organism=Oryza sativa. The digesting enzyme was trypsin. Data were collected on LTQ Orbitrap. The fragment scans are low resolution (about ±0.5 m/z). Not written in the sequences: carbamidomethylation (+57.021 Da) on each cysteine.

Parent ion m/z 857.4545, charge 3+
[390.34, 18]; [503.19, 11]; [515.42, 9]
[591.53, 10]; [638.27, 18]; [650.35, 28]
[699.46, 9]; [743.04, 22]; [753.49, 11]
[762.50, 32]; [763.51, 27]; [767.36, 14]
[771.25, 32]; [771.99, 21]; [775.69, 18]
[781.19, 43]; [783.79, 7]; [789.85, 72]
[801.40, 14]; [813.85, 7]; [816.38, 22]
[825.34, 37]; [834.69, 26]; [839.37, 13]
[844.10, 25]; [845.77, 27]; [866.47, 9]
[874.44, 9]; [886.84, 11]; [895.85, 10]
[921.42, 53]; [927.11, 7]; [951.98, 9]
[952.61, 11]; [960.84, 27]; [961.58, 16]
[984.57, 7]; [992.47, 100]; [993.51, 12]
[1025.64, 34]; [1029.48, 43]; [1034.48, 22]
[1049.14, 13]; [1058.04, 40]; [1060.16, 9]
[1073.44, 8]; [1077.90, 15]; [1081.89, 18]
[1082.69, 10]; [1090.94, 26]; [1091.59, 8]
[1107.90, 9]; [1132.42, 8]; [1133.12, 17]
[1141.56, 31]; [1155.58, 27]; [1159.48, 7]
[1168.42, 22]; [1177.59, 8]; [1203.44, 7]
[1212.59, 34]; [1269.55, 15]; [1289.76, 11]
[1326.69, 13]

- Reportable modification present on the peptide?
  No, there is none to report.

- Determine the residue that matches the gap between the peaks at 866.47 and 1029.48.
  The residue mass of tyrosine (Y) is 163.06, which matches the gap of 163.01.

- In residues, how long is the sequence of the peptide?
  25 residues long.

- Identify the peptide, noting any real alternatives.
  DIKVPEALYGGTGNYASALFLTAAK
Confidence: 99%

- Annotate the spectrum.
  390.34,y4
503.19,y5
515.42,b9(2+)
650.35,y6
699.46,b14-H2O(2+)
743.04,y15(2+)
753.49,b7
762.50,y16-H2O(2+)
771.25,y16(2+)
789.85,b15(2+)
816.38,y8-H2O or b16-H2O(2+)
825.34,b16(2+)
834.69,y8
866.47,b8
921.42,y9
951.98,b19-H2O(2+)
960.84,b19(2+)
992.47,y10
993.51,y10 iso1
1025.64,b20-H2O(2+)
1029.48,b9
1034.48,b20(2+)
1058.04,y21(2+)
1090.94,b21(2+)
1107.90,y22(2+)
1132.42,b22-H2O(2+)
1141.56,b22(2+)
1155.58,y11
1177.59,b23(2+)
1203.44,b24-H2O(2+)
1212.59,b24(2+)
1269.55,y12
1326.69,y13

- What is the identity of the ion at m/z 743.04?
  The ion y15(2+) gives the peak at m/z 743.04; it corresponds to the last 15 residues (GTGNYASALFLTAAK), charge 2+.